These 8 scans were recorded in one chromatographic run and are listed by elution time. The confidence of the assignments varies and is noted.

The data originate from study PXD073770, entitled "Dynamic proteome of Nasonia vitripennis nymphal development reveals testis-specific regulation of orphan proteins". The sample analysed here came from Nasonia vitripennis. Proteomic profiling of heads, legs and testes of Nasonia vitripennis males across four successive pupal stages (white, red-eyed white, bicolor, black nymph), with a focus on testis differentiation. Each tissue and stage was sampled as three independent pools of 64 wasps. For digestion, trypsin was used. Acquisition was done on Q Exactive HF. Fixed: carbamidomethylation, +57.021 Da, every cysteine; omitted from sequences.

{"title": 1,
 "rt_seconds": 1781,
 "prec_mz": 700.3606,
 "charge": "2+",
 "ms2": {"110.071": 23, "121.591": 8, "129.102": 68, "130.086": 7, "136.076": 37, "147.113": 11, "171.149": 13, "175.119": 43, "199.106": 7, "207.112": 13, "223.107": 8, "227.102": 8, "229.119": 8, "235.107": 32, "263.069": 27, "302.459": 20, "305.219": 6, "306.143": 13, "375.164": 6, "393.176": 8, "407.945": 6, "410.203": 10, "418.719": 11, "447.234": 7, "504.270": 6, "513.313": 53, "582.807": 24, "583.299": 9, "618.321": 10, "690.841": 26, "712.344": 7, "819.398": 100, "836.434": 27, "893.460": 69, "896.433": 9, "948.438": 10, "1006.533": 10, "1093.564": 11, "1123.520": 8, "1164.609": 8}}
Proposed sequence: YAASLGHGEPLQR via the M+1 peak (confidence 0.99)
Peak labels:
| m/z | ion |
|---|---|
| 175.12 | y1 |
| 513.31 | y4 |
| 836.43 | y7 |
| 418.72 | y7^2 |
| 893.46 | y8 |
| 447.23 | y8^2 |
| 1006.53 | y9 |
| 1093.56 | y10 |
| 1164.61 | y11 |
| 582.81 | y11^2 |
| 618.32 | y12^2 |
| 235.11 | b2 |
| 306.14 | b3 |
| 393.18 | b4 |
| 819.40 | y7-17 |
| 410.20 | y7-17^2 |
| 375.16 | b4-18 |
| 207.11 | a2 |
| 690.84 | p-18^2 |
| 199.11 | internal-EP-28 |
| 227.10 | internal-EP |
| 110.07 | Imm-H |
| 136.08 | Imm-Y |

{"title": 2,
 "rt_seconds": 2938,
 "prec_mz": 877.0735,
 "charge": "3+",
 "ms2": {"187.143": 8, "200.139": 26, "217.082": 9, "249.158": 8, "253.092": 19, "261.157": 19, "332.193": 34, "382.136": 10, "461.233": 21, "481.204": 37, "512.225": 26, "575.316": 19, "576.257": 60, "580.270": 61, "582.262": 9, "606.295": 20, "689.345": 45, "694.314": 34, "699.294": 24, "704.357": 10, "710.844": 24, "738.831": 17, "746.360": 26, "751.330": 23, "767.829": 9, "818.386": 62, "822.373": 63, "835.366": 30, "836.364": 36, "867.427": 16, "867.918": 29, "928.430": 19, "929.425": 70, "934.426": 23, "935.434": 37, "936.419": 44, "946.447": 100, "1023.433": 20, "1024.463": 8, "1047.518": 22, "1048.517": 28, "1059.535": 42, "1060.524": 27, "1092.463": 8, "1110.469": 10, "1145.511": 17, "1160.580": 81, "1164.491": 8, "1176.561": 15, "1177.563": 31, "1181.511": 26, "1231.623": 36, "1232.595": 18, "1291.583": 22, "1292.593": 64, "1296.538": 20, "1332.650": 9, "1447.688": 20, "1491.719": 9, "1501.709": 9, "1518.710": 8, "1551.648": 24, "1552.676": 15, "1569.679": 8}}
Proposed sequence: HDEVVNGANSSADTATIQEIDENAK via the M+1 peak (confidence 0.99)
Peak labels:
| m/z | ion |
|---|---|
| 332.19 | y3 |
| 461.23 | y4 |
| 576.26 | y5 |
| 689.35 | y6 |
| 818.39 | y7 |
| 946.45 | y8 |
| 1059.54 | y9 |
| 1160.58 | y10 |
| 1231.62 | y11 |
| 1332.65 | y12 |
| 1447.69 | y13 |
| 1518.71 | y14 |
| 253.09 | b2 |
| 382.14 | b3 |
| 481.20 | b4 |
| 580.27 | b5 |
| 694.31 | b6 |
| 751.33 | b7 |
| 822.37 | b8 |
| 936.42 | b9 |
| 1023.43 | b10 |
| 512.23 | b10^2 |
| 1110.47 | b11 |
| 1181.51 | b12 |
| 1296.54 | b13 |
| 699.29 | b14^2 |
| 1569.68 | b16 |
| 200.14 | y2-18 |
| 928.43 | y8-18 |
| 929.43 | y8-17 |
| 1501.71 | y14-17 |
| 1092.46 | b11-18 |
| 1164.49 | b12-17 |
| 582.26 | b12-18^2 |
| 1551.65 | b16-18 |
| 1552.68 | b16-17 |
| 217.08 | internal-DT |

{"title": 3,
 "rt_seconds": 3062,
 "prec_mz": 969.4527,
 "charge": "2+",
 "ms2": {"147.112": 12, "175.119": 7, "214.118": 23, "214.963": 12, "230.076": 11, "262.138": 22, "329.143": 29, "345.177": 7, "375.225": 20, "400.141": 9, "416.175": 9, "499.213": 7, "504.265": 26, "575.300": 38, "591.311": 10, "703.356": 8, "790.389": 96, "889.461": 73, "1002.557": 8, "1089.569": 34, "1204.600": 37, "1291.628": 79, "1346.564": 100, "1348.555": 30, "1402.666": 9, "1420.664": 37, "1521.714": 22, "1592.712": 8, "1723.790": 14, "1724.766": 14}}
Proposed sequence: VNDSTESDSIVSQAELDK via the M+1 peak (confidence 0.99)
Peak labels:
| m/z | ion |
|---|---|
| 147.11 | y1 |
| 262.14 | y2 |
| 375.23 | y3 |
| 504.27 | y4 |
| 575.30 | y5 |
| 703.36 | y6 |
| 790.39 | y7 |
| 889.46 | y8 |
| 1002.56 | y9 |
| 1089.57 | y10 |
| 1204.60 | y11 |
| 1291.63 | y12 |
| 1420.66 | y13 |
| 1521.71 | y14 |
| 1723.79 | y16 |
| 214.12 | b2 |
| 329.14 | b3 |
| 416.18 | b4 |
| 1402.67 | y13-18 |
| 499.21 | b5-18 |
| 230.08 | internal-ND |

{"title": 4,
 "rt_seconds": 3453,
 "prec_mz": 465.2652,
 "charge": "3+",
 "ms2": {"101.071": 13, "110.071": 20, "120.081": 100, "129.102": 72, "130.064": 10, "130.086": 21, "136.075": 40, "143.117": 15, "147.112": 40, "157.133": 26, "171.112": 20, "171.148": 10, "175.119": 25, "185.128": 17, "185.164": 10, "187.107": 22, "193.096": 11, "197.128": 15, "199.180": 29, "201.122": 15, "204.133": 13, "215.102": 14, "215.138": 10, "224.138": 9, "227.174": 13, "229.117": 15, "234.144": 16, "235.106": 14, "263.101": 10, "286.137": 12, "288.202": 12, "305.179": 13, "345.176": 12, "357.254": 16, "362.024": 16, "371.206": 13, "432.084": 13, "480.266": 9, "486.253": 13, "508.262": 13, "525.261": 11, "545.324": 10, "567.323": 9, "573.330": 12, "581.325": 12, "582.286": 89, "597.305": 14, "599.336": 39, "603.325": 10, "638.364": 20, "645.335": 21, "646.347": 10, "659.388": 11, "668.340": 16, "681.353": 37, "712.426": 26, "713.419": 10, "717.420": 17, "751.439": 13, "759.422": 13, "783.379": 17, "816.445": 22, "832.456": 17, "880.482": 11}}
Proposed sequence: DKLELLVGYQSK via the M+1 peak (confidence 0.98)
Peak labels:
| m/z | ion |
|---|---|
| 147.11 | y1 |
| 234.14 | y2 |
| 525.26 | y4 |
| 582.29 | y5 |
| 681.35 | y6 |
| 486.25 | b4 |
| 599.34 | b5 |
| 712.43 | b6 |
| 129.10 | y1-18 |
| 130.09 | y1-17 |
| 345.18 | y3-17 |
| 581.33 | b5-18 |
| 101.07 | Imm-Q |
| 136.08 | Imm-Y |

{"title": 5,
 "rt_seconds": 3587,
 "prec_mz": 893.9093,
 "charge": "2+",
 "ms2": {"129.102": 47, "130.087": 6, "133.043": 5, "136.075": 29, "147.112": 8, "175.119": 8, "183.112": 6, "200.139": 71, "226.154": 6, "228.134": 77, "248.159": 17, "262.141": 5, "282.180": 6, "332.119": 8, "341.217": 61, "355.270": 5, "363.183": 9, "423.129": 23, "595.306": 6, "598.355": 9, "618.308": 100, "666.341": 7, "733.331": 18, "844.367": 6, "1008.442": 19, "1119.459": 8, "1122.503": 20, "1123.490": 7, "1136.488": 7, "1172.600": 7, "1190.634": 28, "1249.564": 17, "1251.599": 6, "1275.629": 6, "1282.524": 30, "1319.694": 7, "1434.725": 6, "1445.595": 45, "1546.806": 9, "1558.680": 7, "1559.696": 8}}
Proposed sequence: NLIYCNFQDPSADTK via the M+1 peak (confidence 0.99)
Peak labels:
| m/z | ion |
|---|---|
| 147.11 | y1 |
| 248.16 | y2 |
| 363.18 | y3 |
| 618.31 | y6 |
| 733.33 | y7 |
| 1122.50 | y10 |
| 1282.52 | y11 |
| 1445.60 | y12 |
| 1558.68 | y13 |
| 228.13 | b2 |
| 341.22 | b3 |
| 129.10 | y1-18 |
| 130.09 | y1-17 |
| 844.37 | y8-17 |
| 200.14 | a2 |
| 133.04 | Imm-C(cam) |
| 136.08 | Imm-Y |
| 1559.70 | y13 isotope |

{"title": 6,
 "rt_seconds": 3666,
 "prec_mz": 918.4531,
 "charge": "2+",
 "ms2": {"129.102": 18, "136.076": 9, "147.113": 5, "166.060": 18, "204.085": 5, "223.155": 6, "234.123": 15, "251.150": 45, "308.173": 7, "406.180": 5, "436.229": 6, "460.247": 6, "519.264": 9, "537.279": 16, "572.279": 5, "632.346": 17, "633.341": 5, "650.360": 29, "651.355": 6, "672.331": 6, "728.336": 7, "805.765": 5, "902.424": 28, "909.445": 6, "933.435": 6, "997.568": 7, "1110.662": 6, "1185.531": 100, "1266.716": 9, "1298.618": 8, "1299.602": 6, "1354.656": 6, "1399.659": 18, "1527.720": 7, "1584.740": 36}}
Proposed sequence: IHGQTIPADGGFFSMTR via the M+1 peak (confidence 0.90)
Peak labels:
| m/z | ion |
|---|---|
| 902.42 | y8 |
| 1185.53 | y11 |
| 1298.62 | y12 |
| 1399.66 | y13 |
| 1527.72 | y14 |
| 1584.74 | y15 |
| 251.15 | b2 |
| 308.17 | b3 |
| 436.23 | b4 |
| 537.28 | b5 |
| 650.36 | b6 |
| 519.26 | b5-18 |
| 632.35 | b6-18 |
| 633.34 | b6-17 |
| 223.16 | a2 |
| 909.45 | p-17^2 |

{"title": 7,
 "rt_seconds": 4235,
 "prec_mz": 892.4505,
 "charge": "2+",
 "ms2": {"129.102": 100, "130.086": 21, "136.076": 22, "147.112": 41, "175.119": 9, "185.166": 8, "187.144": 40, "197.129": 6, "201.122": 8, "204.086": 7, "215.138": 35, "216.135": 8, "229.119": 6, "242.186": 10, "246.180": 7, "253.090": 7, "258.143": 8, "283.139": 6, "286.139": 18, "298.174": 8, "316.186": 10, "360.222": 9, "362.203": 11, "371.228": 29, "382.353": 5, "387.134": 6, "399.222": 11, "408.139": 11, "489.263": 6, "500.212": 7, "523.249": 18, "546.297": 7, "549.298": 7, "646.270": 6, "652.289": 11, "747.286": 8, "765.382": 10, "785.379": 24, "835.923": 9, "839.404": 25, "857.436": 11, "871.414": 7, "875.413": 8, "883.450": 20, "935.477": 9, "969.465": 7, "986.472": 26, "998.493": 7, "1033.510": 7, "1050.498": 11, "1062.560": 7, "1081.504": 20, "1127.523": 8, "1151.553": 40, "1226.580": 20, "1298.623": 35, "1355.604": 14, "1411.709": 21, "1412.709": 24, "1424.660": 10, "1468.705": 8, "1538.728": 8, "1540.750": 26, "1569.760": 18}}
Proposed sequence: TITLEVEASDTIENVK + a sodium ion in place of a proton (+21.982 Da) (site open) (confidence 0.90)
Peak labels:
| m/z | ion |
|---|---|
| 147.11 | y1 |
| 246.18 | y2 |
| 360.22 | y3 |
| 489.26 | y4 |
| 1127.52 | y10 |
| 1226.58 | y11 |
| 1355.60 | y12 |
| 1468.71 | y13 |
| 1569.76 | y14 |
| 785.38 | y14^2 |
| 215.14 | b2 |
| 316.19 | b3 |
| 1081.50 | b10 |
| 1424.66 | b13 |
| 1538.73 | b14 |
| 129.10 | y1-18 |
| 130.09 | y1-17 |
| 197.13 | b2-18 |
| 298.17 | b3-18 |
| 187.14 | a2 |
| 883.45 | p-18^2 |

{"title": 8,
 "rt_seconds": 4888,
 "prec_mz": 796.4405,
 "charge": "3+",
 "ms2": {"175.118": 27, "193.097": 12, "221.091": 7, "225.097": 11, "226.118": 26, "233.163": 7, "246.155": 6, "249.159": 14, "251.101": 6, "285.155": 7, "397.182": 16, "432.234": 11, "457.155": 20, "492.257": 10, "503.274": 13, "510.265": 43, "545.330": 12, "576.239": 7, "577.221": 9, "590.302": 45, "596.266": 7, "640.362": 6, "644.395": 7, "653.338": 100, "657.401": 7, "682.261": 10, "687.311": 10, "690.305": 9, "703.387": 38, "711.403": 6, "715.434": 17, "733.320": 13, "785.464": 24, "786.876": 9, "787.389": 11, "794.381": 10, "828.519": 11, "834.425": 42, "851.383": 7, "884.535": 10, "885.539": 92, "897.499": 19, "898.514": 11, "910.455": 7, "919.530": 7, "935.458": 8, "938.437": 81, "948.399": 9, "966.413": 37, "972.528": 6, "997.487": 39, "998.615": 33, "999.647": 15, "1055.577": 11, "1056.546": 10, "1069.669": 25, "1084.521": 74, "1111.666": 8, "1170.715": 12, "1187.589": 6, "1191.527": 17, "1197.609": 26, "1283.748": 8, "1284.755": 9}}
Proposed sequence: IYDSLPLYHTAGGIVGAGQALLR via the M+2 peak (confidence 0.75); or something else (confidence 0.25)
Peak labels:
| m/z | ion |
|---|---|
| 175.12 | y1 |
| 657.40 | y6 |
| 785.46 | y8 |
| 884.54 | y9 |
| 1111.67 | y12 |
| 1283.75 | y14 |
| 897.50 | y18^2 |
| 711.40 | y7-17 |
| 249.16 | a2 |
| 885.54 | y9 isotope |
| 1284.76 | y14 isotope |